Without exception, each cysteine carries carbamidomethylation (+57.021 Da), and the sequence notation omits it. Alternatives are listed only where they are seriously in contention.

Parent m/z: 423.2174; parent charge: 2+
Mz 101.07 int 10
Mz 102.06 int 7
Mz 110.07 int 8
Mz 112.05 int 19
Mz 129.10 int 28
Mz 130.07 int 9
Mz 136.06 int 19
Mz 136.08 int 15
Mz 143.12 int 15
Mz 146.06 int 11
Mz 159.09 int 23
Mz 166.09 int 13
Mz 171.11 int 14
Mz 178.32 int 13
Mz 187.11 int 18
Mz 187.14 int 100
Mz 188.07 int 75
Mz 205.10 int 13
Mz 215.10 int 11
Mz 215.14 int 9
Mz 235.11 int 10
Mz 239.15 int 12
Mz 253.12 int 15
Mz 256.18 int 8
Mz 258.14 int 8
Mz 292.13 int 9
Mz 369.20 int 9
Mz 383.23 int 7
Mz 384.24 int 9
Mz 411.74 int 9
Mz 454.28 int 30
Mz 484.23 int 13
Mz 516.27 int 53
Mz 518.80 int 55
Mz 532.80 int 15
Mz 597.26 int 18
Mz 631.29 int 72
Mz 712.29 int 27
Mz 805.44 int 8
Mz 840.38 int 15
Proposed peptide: TLDGHRF
Conf.: 0.75
Lower-ranked matches: TLDGFRH - 0.15
Neutral mass: 844.420 Da
Assignments, taking the likeliest candidate:
110.07,Imm-H
166.09,y1
187.14,a2
215.14,b2
516.27,y4
631.29,y5

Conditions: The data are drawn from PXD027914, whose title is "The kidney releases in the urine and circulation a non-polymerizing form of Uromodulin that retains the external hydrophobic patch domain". In terms of species, the sample is from Homo sapiens. The sample: method: Orbitrap Fusion Lumos, chymotrypsin digest, EThcD. Proteolysis was carried out with chymotrypsin. Spectra were acquired by HCD fragmentation.